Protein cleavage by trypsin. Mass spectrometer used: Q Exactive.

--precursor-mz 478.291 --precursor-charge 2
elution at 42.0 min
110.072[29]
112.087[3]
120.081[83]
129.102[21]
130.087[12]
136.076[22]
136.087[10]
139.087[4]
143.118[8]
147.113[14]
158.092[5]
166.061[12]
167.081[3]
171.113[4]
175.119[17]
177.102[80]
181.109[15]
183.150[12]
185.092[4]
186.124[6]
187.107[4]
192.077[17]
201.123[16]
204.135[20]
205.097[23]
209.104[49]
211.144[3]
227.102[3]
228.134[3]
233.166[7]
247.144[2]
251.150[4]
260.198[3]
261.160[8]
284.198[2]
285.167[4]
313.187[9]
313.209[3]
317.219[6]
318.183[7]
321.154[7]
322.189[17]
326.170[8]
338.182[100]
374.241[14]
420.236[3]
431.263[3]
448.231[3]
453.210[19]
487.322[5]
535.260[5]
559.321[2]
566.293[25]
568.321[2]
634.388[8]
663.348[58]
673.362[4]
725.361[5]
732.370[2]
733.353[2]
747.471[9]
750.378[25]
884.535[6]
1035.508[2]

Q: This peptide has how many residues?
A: 9 amino acid residues.

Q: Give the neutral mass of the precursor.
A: Taking the proton mass 1.00728 off the m/z and then multiplying by 2 gives 954.567 Da.

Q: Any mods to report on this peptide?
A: Negative.

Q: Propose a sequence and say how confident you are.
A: AHLFIGLGK
Posterior probability: 99%

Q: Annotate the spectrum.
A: y1+ 147.113, y2+ 204.135, y3+ 317.219, y4+ 374.241, y5+ 487.322, y6+ 634.388, y7+ 747.471, y8+ 884.535, b2+ 209.104, b3+ 322.189, y1-H2O+ 129.102, y1-NH3+ 130.087, y2-H2O+ 186.124, y2-NH3+ 187.107, a2+ 181.109, internal GLG 228.134, internal IGL 284.198, internal FIG 318.183, internal LFIG 431.263, imm H 110.072, imm F 120.081
Looks chimeric with: GFSPLDYR (2+), giving y1+ 175.119, b2+ 205.097, y2+ 338.182, y3+ 453.210, y4+ 566.293, y5+ 663.348, y6+ 750.378